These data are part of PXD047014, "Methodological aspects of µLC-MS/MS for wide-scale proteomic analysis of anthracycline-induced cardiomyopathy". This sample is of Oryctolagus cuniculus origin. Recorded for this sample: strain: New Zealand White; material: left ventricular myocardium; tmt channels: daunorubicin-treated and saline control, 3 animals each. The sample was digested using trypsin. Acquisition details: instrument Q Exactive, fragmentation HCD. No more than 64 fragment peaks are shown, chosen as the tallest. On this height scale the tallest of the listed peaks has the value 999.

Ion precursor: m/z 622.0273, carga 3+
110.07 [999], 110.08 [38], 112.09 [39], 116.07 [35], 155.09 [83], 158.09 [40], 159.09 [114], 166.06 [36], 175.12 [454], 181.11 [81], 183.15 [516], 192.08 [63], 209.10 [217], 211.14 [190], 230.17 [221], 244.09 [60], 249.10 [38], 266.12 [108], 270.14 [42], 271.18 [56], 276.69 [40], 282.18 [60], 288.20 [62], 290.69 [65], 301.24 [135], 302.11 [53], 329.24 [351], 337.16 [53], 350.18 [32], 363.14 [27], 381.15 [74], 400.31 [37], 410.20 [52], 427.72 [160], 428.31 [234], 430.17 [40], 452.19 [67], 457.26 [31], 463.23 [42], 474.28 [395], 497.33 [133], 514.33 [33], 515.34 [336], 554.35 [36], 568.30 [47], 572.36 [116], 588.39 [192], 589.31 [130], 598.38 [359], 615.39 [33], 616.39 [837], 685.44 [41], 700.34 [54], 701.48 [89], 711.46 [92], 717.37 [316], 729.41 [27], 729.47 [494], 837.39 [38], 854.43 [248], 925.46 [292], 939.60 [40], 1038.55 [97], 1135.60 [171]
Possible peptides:
1. (tmt)-VVSTLPIAHQDWLR (0.99)
PTMs: a TMT 6/10/11-plex tag on the N-terminus
Chemical formula: C83[13C]4H139N22[15N]O22
Theoretical neutral mass: 1863.0570 Da
Precursor mass error: +1.7 ppm
Share of listed intensity explained: 92%
Cleavages seen: 13 of 13
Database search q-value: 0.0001
From protein: Immunoglobulin heavy constant mu (IGHM, G1THZ6)
Position in protein: 192-205
Organism: Oryctolagus cuniculus
Neutral mass: 1863.060 Da
Residues the ladder does not order: none
Annotation: y1 = 175.12 | y2 = 288.20 | y3 = 474.28 | y4 = 589.31 | y5 = 717.37 | y6 = 854.43 | y6²⁺ = 427.72 | y7 = 925.46 | y7²⁺ = 463.23 | y8 = 1038.55 | y9 = 1135.60 | y9²⁺ = 568.30 | b1 = 329.24 | b2 = 428.31 | b3 = 515.34 | b4 = 616.39 | b5 = 729.47 | b7 = 939.60 | y1-NH3 = 158.09 | y2-NH3 = 271.18 | y3-NH3 = 457.26 | y5-NH3 = 700.34 | y5-H2O²⁺ = 350.18 | y6-NH3 = 837.39 | b3-H2O = 497.33 | b4-H2O = 598.38 | b5-H2O = 711.46 | a1 = 301.24 | a2 = 400.31 | a4 = 588.39 | a5 = 701.48 | int(AH-CO) = 181.11 | int(LP-CO) = 183.15 | int(AH) = 209.10 | int(LP) = 211.14 | int(QD) = 244.09 | int(HQ) = 266.12 | int(PIA) = 282.18 | int(DW) = 302.11 | int(AHQ) = 337.16 | int(HQD) = 381.15 | int(QDW) = 430.17 | int(AHQD) = 452.19 | H immonium = 110.07 | R-NH3 immonium = 112.09 | W immonium = 159.09 | tag ion = 230.17